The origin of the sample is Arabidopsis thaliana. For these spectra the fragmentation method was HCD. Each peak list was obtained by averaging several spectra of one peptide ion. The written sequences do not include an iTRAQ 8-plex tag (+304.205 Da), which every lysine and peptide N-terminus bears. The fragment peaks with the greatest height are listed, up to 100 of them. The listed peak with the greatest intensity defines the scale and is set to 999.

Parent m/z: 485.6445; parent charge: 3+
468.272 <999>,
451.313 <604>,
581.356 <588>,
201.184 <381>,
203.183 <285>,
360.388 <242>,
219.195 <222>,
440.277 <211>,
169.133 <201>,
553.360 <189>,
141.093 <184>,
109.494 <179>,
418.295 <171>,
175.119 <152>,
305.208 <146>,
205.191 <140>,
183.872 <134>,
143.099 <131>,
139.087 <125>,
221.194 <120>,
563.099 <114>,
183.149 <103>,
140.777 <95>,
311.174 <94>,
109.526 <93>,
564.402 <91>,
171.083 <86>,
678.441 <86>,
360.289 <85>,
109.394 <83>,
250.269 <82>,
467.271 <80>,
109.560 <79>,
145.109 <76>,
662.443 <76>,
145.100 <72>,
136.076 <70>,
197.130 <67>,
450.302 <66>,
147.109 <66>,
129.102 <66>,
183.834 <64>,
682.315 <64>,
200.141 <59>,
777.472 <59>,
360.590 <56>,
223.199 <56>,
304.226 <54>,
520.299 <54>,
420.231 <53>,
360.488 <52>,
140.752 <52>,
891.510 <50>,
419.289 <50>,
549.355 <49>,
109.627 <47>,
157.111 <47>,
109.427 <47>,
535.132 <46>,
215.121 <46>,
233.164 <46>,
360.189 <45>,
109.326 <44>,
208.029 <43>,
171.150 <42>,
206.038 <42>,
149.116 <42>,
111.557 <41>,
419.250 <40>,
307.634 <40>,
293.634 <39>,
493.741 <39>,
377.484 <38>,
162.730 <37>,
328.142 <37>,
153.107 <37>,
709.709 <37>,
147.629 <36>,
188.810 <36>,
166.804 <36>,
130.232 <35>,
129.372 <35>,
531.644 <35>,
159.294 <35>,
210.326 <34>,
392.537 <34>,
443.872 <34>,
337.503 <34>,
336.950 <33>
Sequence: YLPVNIK - 0.99
Chemical formula: C55[13C]14H115N15[15N]2O16; Monoisotopic mass: 1453.9118 Da; Explained intensity: 34%; Bonds covered: 5 of 6; Source protein: Large ribosomal subunit protein uL15c (RPL15, P25873); Protein positions: 158-164; Taxon: Arabidopsis thaliana; Residues the ladder does not order: P3-V4
Ions assigned:
* 136.076 = imm Y
* 305.208 = tag ion
* 311.174 = int. PVN
* 440.277 = a1
* 451.313 = y1
* 468.272 = b1
* 553.360 = a2
* 564.402 = y2
* 581.356 = b2
* 678.441 = y3
* 777.472 = b4
* 891.510 = b5